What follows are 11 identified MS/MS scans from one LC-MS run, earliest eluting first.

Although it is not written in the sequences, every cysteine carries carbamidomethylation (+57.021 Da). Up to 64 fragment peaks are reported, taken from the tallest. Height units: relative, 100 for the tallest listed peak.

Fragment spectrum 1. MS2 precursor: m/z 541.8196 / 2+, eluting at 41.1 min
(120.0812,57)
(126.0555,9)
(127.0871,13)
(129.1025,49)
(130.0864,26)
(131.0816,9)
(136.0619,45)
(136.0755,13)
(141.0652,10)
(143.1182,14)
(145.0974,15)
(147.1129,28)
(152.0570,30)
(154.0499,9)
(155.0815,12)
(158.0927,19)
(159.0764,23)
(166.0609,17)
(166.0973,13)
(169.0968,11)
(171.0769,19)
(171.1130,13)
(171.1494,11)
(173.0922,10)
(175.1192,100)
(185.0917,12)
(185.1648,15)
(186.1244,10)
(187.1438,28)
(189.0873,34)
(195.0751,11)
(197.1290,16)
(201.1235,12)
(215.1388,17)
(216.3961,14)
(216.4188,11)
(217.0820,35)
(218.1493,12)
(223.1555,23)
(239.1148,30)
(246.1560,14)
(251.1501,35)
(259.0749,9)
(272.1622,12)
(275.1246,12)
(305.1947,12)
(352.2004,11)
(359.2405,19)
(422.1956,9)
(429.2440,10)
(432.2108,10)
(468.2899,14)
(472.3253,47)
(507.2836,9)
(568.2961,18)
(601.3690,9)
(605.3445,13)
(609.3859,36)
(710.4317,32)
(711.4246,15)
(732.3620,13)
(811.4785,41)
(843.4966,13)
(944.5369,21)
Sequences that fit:
* TGLTTHLLAR (confidence 99%)
Assignments:
(120.0812,57) unassigned
(126.0555,9) unassigned
(127.0871,13) unassigned
(129.1025,49) unassigned
(130.0864,26) unassigned
(131.0816,9) a2
(136.0619,45) unassigned
(136.0755,13) unassigned
(141.0652,10) b2-H2O
(143.1182,14) unassigned
(145.0974,15) unassigned
(147.1129,28) unassigned
(152.0570,30) unassigned
(154.0499,9) unassigned
(155.0815,12) unassigned
(158.0927,19) y1-NH3
(159.0764,23) b2
(166.0609,17) unassigned
(166.0973,13) unassigned
(169.0968,11) unassigned
(171.0769,19) unassigned
(171.1130,13) unassigned
(171.1494,11) unassigned
(173.0922,10) unassigned
(175.1192,100) y1
(185.0917,12) unassigned
(185.1648,15) unassigned
(186.1244,10) unassigned
(187.1438,28) unassigned
(189.0873,34) unassigned
(195.0751,11) unassigned
(197.1290,16) unassigned
(201.1235,12) unassigned
(215.1388,17) unassigned
(216.3961,14) unassigned
(216.4188,11) unassigned
(217.0820,35) unassigned
(218.1493,12) unassigned
(223.1555,23) unassigned
(239.1148,30) unassigned
(246.1560,14) y2
(251.1501,35) unassigned
(259.0749,9) unassigned
(272.1622,12) b3
(275.1246,12) unassigned
(305.1947,12) y5++
(352.2004,11) THL internal
(359.2405,19) y3
(422.1956,9) unassigned
(429.2440,10) unassigned
(432.2108,10) unassigned
(468.2899,14) unassigned
(472.3253,47) y4
(507.2836,9) unassigned
(568.2961,18) unassigned
(601.3690,9) unassigned
(605.3445,13) unassigned
(609.3859,36) y5
(710.4317,32) y6
(711.4246,15) unassigned
(732.3620,13) unassigned
(811.4785,41) y7
(843.4966,13) unassigned
(944.5369,21) unassigned

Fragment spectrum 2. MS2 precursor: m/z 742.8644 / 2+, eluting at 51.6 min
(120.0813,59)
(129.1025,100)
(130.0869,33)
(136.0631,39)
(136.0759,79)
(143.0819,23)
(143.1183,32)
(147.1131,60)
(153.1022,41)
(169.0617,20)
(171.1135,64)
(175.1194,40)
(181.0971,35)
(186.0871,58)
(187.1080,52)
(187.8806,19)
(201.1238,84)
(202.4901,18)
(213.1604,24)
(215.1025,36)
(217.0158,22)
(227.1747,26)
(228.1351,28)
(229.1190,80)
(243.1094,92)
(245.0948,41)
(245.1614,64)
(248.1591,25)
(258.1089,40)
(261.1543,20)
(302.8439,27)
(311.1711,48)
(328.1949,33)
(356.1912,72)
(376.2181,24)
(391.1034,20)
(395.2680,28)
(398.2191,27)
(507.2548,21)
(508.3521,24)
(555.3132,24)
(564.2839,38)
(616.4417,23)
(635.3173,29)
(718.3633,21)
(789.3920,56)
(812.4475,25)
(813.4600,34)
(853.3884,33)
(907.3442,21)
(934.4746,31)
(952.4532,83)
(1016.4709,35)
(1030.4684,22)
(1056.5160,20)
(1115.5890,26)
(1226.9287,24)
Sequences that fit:
* LGGQIYAM(ox)AGMQTK (confidence 99%)
Assignments:
(120.0813,59) unassigned
(129.1025,100) y1-H2O
(130.0869,33) y1-NH3
(136.0631,39) unassigned
(136.0759,79) imm Y
(143.0819,23) unassigned
(143.1183,32) a2
(147.1131,60) y1
(153.1022,41) b2-H2O
(169.0617,20) unassigned
(171.1135,64) b2
(175.1194,40) unassigned
(181.0971,35) unassigned
(186.0871,58) unassigned
(187.1080,52) unassigned
(187.8806,19) unassigned
(201.1238,84) unassigned
(202.4901,18) unassigned
(213.1604,24) unassigned
(215.1025,36) unassigned
(217.0158,22) unassigned
(227.1747,26) unassigned
(228.1351,28) b3
(229.1190,80) unassigned
(243.1094,92) GGQ internal
(245.0948,41) unassigned
(245.1614,64) unassigned
(248.1591,25) y2
(258.1089,40) unassigned
(261.1543,20) unassigned
(302.8439,27) unassigned
(311.1711,48) unassigned
(328.1949,33) a4
(356.1912,72) b4
(376.2181,24) y3
(391.1034,20) unassigned
(395.2680,28) unassigned
(398.2191,27) unassigned
(507.2548,21) y4
(508.3521,24) unassigned
(555.3132,24) unassigned
(564.2839,38) y5
(616.4417,23) unassigned
(635.3173,29) y6
(718.3633,21) unassigned
(789.3920,56) y8-CH4SO
(812.4475,25) unassigned
(813.4600,34) unassigned
(853.3884,33) y8
(907.3442,21) unassigned
(934.4746,31) unassigned
(952.4532,83) y9-CH4SO
(1016.4709,35) y9
(1030.4684,22) unassigned
(1056.5160,20) unassigned
(1115.5890,26) unassigned
(1226.9287,24) unassigned

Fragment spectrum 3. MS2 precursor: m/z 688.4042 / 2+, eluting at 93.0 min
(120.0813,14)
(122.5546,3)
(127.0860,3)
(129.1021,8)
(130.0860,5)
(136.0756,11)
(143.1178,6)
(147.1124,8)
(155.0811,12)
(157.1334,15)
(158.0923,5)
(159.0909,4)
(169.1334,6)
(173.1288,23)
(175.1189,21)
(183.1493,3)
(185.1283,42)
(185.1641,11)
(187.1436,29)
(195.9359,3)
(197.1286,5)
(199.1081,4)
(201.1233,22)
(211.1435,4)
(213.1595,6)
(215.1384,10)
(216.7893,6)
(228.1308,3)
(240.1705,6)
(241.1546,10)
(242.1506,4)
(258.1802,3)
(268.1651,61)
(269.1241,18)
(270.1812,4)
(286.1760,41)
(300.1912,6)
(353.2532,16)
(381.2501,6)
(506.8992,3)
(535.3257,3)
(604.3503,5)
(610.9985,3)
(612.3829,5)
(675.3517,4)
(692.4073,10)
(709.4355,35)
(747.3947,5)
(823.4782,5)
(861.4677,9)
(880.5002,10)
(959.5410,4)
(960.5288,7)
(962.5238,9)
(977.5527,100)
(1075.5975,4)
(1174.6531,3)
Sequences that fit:
* LATIPGNPPNLLR (confidence 99%)
Assignments:
(120.0813,14) unassigned
(122.5546,3) unassigned
(127.0860,3) PG-CO internal
(129.1021,8) unassigned
(130.0860,5) unassigned
(136.0756,11) unassigned
(143.1178,6) unassigned
(147.1124,8) unassigned
(155.0811,12) PG internal
(157.1334,15) a2
(158.0923,5) y1-NH3
(159.0909,4) unassigned
(169.1334,6) unassigned
(173.1288,23) unassigned
(175.1189,21) y1
(183.1493,3) IP-CO internal
(185.1283,42) b2
(185.1641,11) unassigned
(187.1436,29) TI-CO internal
(195.9359,3) unassigned
(197.1286,5) TI-H2O internal
(199.1081,4) unassigned
(201.1233,22) unassigned
(211.1435,4) IP internal
(213.1595,6) unassigned
(215.1384,10) TI internal
(216.7893,6) unassigned
(228.1308,3) unassigned
(240.1705,6) unassigned
(241.1546,10) unassigned
(242.1506,4) unassigned
(258.1802,3) a3
(268.1651,61) b3-H2O
(269.1241,18) PGN internal
(270.1812,4) unassigned
(286.1760,41) b3
(300.1912,6) unassigned
(353.2532,16) unassigned
(381.2501,6) b4-H2O
(506.8992,3) unassigned
(535.3257,3) b6-H2O
(604.3503,5) unassigned
(610.9985,3) unassigned
(612.3829,5) y5
(675.3517,4) unassigned
(692.4073,10) y6-NH3
(709.4355,35) y6
(747.3947,5) unassigned
(823.4782,5) y7
(861.4677,9) unassigned
(880.5002,10) y8
(959.5410,4) unassigned
(960.5288,7) y9-NH3
(962.5238,9) unassigned
(977.5527,100) y9
(1075.5975,4) unassigned
(1174.6531,3) y11-NH3

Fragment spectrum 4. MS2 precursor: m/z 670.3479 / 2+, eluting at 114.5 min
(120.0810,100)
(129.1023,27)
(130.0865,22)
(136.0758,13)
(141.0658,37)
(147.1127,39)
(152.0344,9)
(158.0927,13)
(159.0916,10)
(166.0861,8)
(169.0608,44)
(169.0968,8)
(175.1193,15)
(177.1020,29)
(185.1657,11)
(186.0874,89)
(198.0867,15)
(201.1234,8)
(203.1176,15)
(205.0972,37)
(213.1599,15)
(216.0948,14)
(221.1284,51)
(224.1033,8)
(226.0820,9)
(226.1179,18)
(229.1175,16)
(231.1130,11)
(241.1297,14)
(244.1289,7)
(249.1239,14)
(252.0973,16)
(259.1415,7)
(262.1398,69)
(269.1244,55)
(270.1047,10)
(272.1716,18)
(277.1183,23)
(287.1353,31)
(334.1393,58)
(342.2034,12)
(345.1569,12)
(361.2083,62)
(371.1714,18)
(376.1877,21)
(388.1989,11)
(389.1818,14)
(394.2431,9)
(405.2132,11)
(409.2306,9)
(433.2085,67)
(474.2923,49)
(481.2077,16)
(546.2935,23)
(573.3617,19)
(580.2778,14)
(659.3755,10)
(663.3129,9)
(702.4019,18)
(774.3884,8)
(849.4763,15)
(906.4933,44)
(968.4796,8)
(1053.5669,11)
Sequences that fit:
* ANTFGFEVIVDK (confidence 99%)
Assignments:
(120.0810,100) imm F
(129.1023,27) y1-H2O
(130.0865,22) y1-NH3
(136.0758,13) unassigned
(141.0658,37) unassigned
(147.1127,39) y1
(152.0344,9) unassigned
(158.0927,13) a2
(159.0916,10) unassigned
(166.0861,8) unassigned
(169.0608,44) b2-NH3
(169.0968,8) unassigned
(175.1193,15) unassigned
(177.1020,29) FG-CO internal
(185.1657,11) VI-CO internal
(186.0874,89) b2
(198.0867,15) unassigned
(201.1234,8) EV-CO internal
(203.1176,15) unassigned
(205.0972,37) FG internal
(213.1599,15) VI internal
(216.0948,14) unassigned
(221.1284,51) TF-CO internal
(224.1033,8) unassigned
(226.0820,9) unassigned
(226.1179,18) unassigned
(229.1175,16) EV internal
(231.1130,11) TF-H2O internal
(241.1297,14) unassigned
(244.1289,7) y2-H2O
(249.1239,14) TF internal
(252.0973,16) unassigned
(259.1415,7) a3
(262.1398,69) y2
(269.1244,55) b3-H2O
(270.1047,10) unassigned
(272.1716,18) unassigned
(277.1183,23) FE internal
(287.1353,31) b3
(334.1393,58) GFE internal
(342.2034,12) EVI internal
(345.1569,12) unassigned
(361.2083,62) y3
(371.1714,18) unassigned
(376.1877,21) FEV internal
(388.1989,11) unassigned
(389.1818,14) unassigned
(394.2431,9) unassigned
(405.2132,11) unassigned
(409.2306,9) unassigned
(433.2085,67) GFEV internal
(474.2923,49) y4
(481.2077,16) FGFE internal
(546.2935,23) unassigned
(573.3617,19) y5
(580.2778,14) unassigned
(659.3755,10) unassigned
(663.3129,9) unassigned
(702.4019,18) y6
(774.3884,8) unassigned
(849.4763,15) y7
(906.4933,44) y8
(968.4796,8) unassigned
(1053.5669,11) y9

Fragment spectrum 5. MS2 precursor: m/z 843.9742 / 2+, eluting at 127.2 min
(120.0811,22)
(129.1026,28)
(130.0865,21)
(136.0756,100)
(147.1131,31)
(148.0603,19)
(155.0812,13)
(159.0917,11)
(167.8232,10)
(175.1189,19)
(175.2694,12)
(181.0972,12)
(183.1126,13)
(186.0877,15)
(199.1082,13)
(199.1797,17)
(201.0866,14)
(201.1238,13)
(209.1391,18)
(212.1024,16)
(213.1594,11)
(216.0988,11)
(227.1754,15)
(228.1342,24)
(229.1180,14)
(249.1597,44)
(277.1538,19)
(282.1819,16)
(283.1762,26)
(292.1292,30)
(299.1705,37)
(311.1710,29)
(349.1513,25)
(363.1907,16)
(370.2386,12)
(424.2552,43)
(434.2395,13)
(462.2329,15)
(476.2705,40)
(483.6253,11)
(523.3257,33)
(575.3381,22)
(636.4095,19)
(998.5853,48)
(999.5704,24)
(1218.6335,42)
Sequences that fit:
* IYQGLNPGGVLVLSEK (confidence 90%)
Assignments:
(120.0811,22) unassigned
(129.1026,28) y1-H2O
(130.0865,21) y1-NH3
(136.0756,100) imm Y
(147.1131,31) y1
(148.0603,19) unassigned
(155.0812,13) unassigned
(159.0917,11) unassigned
(167.8232,10) unassigned
(175.1189,19) unassigned
(175.2694,12) unassigned
(181.0972,12) unassigned
(183.1126,13) unassigned
(186.0877,15) unassigned
(199.1082,13) unassigned
(199.1797,17) unassigned
(201.0866,14) unassigned
(201.1238,13) unassigned
(209.1391,18) unassigned
(212.1024,16) PGG internal
(213.1594,11) unassigned
(216.0988,11) unassigned
(227.1754,15) unassigned
(228.1342,24) unassigned
(229.1180,14) unassigned
(249.1597,44) a2
(277.1538,19) b2
(282.1819,16) unassigned
(283.1762,26) unassigned
(292.1292,30) unassigned
(299.1705,37) QGL internal
(311.1710,29) PGGV internal
(349.1513,25) YQG internal
(363.1907,16) y3
(370.2386,12) unassigned
(424.2552,43) PGGVL internal
(434.2395,13) a4
(462.2329,15) b4
(476.2705,40) y4
(483.6253,11) unassigned
(523.3257,33) PGGVLV internal
(575.3381,22) y5
(636.4095,19) unassigned
(998.5853,48) y10
(999.5704,24) unassigned
(1218.6335,42) unassigned

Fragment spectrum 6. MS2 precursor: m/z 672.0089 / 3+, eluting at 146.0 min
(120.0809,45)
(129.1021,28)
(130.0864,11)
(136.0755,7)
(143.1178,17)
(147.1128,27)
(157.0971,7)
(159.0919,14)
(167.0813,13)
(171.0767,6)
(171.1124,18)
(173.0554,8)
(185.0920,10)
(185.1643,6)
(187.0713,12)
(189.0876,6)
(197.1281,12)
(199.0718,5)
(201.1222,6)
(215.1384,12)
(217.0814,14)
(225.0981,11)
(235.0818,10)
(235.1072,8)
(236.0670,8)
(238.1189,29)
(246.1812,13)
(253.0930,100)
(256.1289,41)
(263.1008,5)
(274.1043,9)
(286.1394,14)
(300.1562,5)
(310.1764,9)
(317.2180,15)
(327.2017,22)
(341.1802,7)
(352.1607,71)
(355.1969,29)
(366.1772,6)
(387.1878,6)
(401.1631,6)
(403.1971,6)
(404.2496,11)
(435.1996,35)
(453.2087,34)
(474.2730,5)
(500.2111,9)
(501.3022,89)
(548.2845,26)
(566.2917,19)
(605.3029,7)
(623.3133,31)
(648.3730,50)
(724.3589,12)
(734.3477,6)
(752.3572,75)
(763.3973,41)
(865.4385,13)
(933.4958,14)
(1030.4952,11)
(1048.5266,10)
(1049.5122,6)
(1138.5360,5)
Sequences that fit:
* DHVTLGELTDGLDFPSAVK (confidence 99%)
Assignments:
(120.0809,45) imm F
(129.1021,28) y1-H2O
(130.0864,11) y1-NH3
(136.0755,7) unassigned
(143.1178,17) LG-CO internal
(147.1128,27) y1
(157.0971,7) PS-CO internal
(159.0919,14) unassigned
(167.0813,13) PS-H2O internal
(171.0767,6) unassigned
(171.1124,18) LG internal
(173.0554,8) DG internal
(185.0920,10) PS internal
(185.1643,6) unassigned
(187.0713,12) GE internal
(189.0876,6) TD-CO internal
(197.1281,12) TL-H2O internal
(199.0718,5) TD-H2O internal
(201.1222,6) VT internal
(215.1384,12) TL internal
(217.0814,14) TD internal
(225.0981,11) a2
(235.0818,10) b2-H2O
(235.1072,8) DF-CO internal
(236.0670,8) unassigned
(238.1189,29) PSA-H2O internal
(246.1812,13) y2
(253.0930,100) b2
(256.1289,41) PSA internal
(263.1008,5) DF internal
(274.1043,9) TDG internal
(286.1394,14) DGL internal
(300.1562,5) LGE internal
(310.1764,9) unassigned
(317.2180,15) y3
(327.2017,22) unassigned
(341.1802,7) unassigned
(352.1607,71) b3
(355.1969,29) PSAV internal
(366.1772,6) unassigned
(387.1878,6) LTDG internal
(401.1631,6) DGLD internal
(403.1971,6) FPSA internal
(404.2496,11) y4
(435.1996,35) b4-H2O
(453.2087,34) b4
(474.2730,5) unassigned
(500.2111,9) unassigned
(501.3022,89) y5
(548.2845,26) b5-H2O
(566.2917,19) b5
(605.3029,7) b6-H2O
(623.3133,31) b6
(648.3730,50) y6
(724.3589,12) a7
(734.3477,6) b7-H2O
(752.3572,75) b7
(763.3973,41) y7
(865.4385,13) b8
(933.4958,14) y9
(1030.4952,11) unassigned
(1048.5266,10) y10
(1049.5122,6) unassigned
(1138.5360,5) b11

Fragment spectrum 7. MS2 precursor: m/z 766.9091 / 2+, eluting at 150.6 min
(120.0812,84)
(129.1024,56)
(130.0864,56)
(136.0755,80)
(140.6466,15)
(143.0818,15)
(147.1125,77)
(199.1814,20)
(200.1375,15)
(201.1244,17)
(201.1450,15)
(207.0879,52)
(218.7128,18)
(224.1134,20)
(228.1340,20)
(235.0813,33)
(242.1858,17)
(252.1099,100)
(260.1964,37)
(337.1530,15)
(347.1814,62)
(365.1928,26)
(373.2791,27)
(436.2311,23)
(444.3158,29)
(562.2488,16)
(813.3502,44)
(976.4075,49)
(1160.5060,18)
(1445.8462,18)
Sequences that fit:
* HNLAFDDYLALLK (confidence 99%)
Assignments:
(120.0812,84) imm F
(129.1024,56) y1-H2O
(130.0864,56) y1-NH3
(136.0755,80) imm Y
(140.6466,15) unassigned
(143.0818,15) unassigned
(147.1125,77) y1
(199.1814,20) unassigned
(200.1375,15) NL-CO internal
(201.1244,17) unassigned
(201.1450,15) unassigned
(207.0879,52) unassigned
(218.7128,18) unassigned
(224.1134,20) a2
(228.1340,20) NL internal
(235.0813,33) b2-NH3
(242.1858,17) y2-H2O
(252.1099,100) b2
(260.1964,37) y2
(337.1530,15) unassigned
(347.1814,62) b3-H2O
(365.1928,26) b3
(373.2791,27) y3
(436.2311,23) b4
(444.3158,29) y4
(562.2488,16) unassigned
(813.3502,44) b7
(976.4075,49) b8
(1160.5060,18) unassigned
(1445.8462,18) unassigned

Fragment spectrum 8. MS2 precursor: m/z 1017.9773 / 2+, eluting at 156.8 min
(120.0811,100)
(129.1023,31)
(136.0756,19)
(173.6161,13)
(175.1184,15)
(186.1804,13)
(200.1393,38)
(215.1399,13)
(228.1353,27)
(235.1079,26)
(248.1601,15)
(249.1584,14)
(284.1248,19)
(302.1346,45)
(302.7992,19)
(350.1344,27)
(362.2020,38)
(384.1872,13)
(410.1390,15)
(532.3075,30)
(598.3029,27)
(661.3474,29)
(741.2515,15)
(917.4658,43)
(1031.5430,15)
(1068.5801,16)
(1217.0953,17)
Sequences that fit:
* VSDFFM(ox)DFLGAQEGLNTK (confidence 90%)
Assignments:
(120.0811,100) imm F
(129.1023,31) y1-H2O
(136.0756,19) unassigned
(173.6161,13) unassigned
(175.1184,15) unassigned
(186.1804,13) unassigned
(200.1393,38) LN-CO internal
(215.1399,13) unassigned
(228.1353,27) LN internal
(235.1079,26) unassigned
(248.1601,15) y2
(249.1584,14) unassigned
(284.1248,19) b3-H2O
(302.1346,45) b3
(302.7992,19) unassigned
(350.1344,27) SDF internal
(362.2020,38) y3
(384.1872,13) unassigned
(410.1390,15) FM(ox)D internal
(532.3075,30) y5
(598.3029,27) unassigned
(661.3474,29) y6
(741.2515,15) unassigned
(917.4658,43) y9
(1031.5430,15) unassigned
(1068.5801,16) unassigned
(1217.0953,17) unassigned

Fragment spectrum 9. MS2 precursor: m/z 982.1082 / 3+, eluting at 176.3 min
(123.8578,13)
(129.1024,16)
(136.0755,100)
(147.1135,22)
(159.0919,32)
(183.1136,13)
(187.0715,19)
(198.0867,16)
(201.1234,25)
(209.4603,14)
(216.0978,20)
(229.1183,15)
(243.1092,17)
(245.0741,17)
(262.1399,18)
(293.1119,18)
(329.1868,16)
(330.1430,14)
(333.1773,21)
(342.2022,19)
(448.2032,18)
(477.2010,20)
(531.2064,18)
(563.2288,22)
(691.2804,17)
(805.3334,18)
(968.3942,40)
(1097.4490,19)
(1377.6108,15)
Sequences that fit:
* ADENTLQGWLDLLNTYEYNQDDADK (confidence 90%)
Assignments:
(123.8578,13) unassigned
(129.1024,16) y1-H2O
(136.0755,100) imm Y
(147.1135,22) y1
(159.0919,32) imm W
(183.1136,13) unassigned
(187.0715,19) b2
(198.0867,16) NT-H2O internal
(201.1234,25) LD-CO internal
(209.4603,14) unassigned
(216.0978,20) NT internal
(229.1183,15) LD internal
(243.1092,17) NQ internal
(245.0741,17) unassigned
(262.1399,18) y2
(293.1119,18) YE internal
(329.1868,16) unassigned
(330.1430,14) unassigned
(333.1773,21) y3
(342.2022,19) LDL internal
(448.2032,18) y4
(477.2010,20) unassigned
(531.2064,18) b5
(563.2288,22) y5
(691.2804,17) y6
(805.3334,18) y7
(968.3942,40) y8
(1097.4490,19) y9
(1377.6108,15) unassigned

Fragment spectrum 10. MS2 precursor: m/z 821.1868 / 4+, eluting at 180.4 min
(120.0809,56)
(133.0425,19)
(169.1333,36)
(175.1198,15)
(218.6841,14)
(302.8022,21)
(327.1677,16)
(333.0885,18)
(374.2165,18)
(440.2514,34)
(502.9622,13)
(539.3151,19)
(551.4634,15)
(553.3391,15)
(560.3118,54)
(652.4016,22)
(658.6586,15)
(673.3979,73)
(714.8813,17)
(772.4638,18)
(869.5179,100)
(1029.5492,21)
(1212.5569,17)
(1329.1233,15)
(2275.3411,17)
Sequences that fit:
* LPTQLVIATFGDHELLDFLECPVLSVAQR (confidence 90%)
Assignments:
(120.0809,56) imm F
(133.0425,19) imm C(cam)
(169.1333,36) unassigned
(175.1198,15) y1
(218.6841,14) unassigned
(302.8022,21) unassigned
(327.1677,16) PTQ internal
(333.0885,18) unassigned
(374.2165,18) y3
(440.2514,34) b4
(502.9622,13) unassigned
(539.3151,19) PTQLV internal
(551.4634,15) unassigned
(553.3391,15) b5
(560.3118,54) y5
(652.4016,22) b6
(658.6586,15) unassigned
(673.3979,73) y6
(714.8813,17) unassigned
(772.4638,18) y7
(869.5179,100) y8
(1029.5492,21) y9
(1212.5569,17) unassigned
(1329.1233,15) unassigned
(2275.3411,17) unassigned

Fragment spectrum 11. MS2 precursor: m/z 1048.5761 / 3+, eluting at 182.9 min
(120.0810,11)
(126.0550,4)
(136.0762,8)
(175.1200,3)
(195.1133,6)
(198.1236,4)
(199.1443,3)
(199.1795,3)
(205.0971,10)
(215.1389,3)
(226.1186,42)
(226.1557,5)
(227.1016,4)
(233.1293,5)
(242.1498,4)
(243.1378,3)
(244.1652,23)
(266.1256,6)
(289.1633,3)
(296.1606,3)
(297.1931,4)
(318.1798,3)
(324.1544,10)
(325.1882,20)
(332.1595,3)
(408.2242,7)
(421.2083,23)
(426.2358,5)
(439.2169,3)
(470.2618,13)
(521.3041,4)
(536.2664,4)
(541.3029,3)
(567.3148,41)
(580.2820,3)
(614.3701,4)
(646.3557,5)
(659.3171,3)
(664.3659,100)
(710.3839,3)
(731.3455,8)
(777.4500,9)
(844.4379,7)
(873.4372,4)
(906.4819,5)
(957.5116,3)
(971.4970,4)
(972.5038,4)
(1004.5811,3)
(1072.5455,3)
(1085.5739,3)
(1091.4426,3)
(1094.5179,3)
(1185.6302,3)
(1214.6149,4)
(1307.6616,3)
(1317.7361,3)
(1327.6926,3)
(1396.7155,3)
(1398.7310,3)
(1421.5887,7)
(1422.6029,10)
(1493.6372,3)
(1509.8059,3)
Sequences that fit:
* FGLPQVTISSLAHYAGAILEANLLPPPEPK (confidence 90%)
Assignments:
(120.0810,11) imm F
(126.0550,4) unassigned
(136.0762,8) imm Y
(175.1200,3) unassigned
(195.1133,6) PP internal
(198.1236,4) PQ-CO internal
(199.1443,3) unassigned
(199.1795,3) unassigned
(205.0971,10) b2
(215.1389,3) TI internal
(226.1186,42) PQ internal
(226.1557,5) y2-H2O
(227.1016,4) PE internal
(233.1293,5) unassigned
(242.1498,4) GAI internal
(243.1378,3) unassigned
(244.1652,23) y2
(266.1256,6) unassigned
(289.1633,3) unassigned
(296.1606,3) unassigned
(297.1931,4) unassigned
(318.1798,3) b3
(324.1544,10) PPE internal
(325.1882,20) PQV internal
(332.1595,3) unassigned
(408.2242,7) unassigned
(421.2083,23) PPPE internal
(426.2358,5) PQVT internal
(439.2169,3) unassigned
(470.2618,13) y4
(521.3041,4) unassigned
(536.2664,4) unassigned
(541.3029,3) unassigned
(567.3148,41) y5
(580.2820,3) unassigned
(614.3701,4) unassigned
(646.3557,5) y6-H2O
(659.3171,3) unassigned
(664.3659,100) y6
(710.3839,3) unassigned
(731.3455,8) unassigned
(777.4500,9) y7
(844.4379,7) unassigned
(873.4372,4) unassigned
(906.4819,5) unassigned
(957.5116,3) unassigned
(971.4970,4) unassigned
(972.5038,4) unassigned
(1004.5811,3) y9
(1072.5455,3) unassigned
(1085.5739,3) unassigned
(1091.4426,3) unassigned
(1094.5179,3) unassigned
(1185.6302,3) unassigned
(1214.6149,4) unassigned
(1307.6616,3) unassigned
(1317.7361,3) y12
(1327.6926,3) unassigned
(1396.7155,3) unassigned
(1398.7310,3) unassigned
(1421.5887,7) unassigned
(1422.6029,10) unassigned
(1493.6372,3) unassigned
(1509.8059,3) unassigned

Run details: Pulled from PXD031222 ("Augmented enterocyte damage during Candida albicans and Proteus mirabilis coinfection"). Organisms in this study: Candida albicans and Proteus mirabilis HI4320. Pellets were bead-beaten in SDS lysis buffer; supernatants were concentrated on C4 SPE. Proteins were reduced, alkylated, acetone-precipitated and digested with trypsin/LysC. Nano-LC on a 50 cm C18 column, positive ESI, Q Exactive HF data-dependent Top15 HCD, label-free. Sample conditions: strain: HI4320; medium: KBM cell culture medium; treatment: none (unconditioned medium); time: 5 h. The protein sample was treated with trypsin for digestion. The mass spectrometer was Q Exactive HF.